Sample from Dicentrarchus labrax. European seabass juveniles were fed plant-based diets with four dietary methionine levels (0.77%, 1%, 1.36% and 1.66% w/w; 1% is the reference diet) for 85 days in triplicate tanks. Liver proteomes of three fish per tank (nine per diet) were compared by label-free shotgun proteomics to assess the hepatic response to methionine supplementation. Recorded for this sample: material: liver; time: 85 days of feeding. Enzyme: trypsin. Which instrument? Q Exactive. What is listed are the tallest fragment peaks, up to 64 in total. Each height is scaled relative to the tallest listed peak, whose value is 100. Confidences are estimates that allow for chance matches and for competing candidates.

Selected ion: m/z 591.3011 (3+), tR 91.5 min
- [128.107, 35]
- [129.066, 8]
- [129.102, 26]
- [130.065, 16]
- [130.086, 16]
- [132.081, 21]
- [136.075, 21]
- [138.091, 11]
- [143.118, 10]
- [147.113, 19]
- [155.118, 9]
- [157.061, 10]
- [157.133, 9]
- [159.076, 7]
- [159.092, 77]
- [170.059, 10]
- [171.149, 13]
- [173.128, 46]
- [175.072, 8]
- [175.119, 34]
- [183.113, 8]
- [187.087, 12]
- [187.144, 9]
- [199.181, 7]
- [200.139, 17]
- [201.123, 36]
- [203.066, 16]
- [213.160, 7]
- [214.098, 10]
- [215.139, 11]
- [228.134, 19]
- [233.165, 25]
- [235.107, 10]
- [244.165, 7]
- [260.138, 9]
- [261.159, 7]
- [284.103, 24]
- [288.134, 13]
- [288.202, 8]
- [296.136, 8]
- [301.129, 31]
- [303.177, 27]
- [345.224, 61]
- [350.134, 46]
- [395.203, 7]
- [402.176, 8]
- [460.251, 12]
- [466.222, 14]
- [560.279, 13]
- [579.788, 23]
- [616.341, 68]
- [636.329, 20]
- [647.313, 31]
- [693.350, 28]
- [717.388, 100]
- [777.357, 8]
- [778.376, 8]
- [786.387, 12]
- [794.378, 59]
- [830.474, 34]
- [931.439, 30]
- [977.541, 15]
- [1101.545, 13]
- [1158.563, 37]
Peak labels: 175.119 (y1 +R), 303.177 (y2 +Q), 560.279 (y4 +QE), 647.313 (y5 +S), 794.378 (y6 +F), 931.439 (y7 +H), 466.222 (y7^2+), 1101.545 (y9 +GL), 1158.563 (y10 +G), 579.788 (y10^2+), 636.329 (y11^2+ +I), 693.350 (y12^2+ +N), 786.387 (y13^2+ +W), 201.123 (b2 +VT), 777.357 (y6-NH3), 183.113 (b2-H2O), 173.128 (a2), 228.134 (internal IGG), 402.176 (internal TWN), 159.092 (immonium W)
Candidate peptides:
1. VTWNIGGLHFSQEQR: 99%
Precursor mass error: +0.7 ppm
Backbone bonds with an ion: 11 of 14
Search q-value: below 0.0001
Observed mass: 1770.881 Da
Order taken from the database: V1-T2, G7-L8, Q12-E13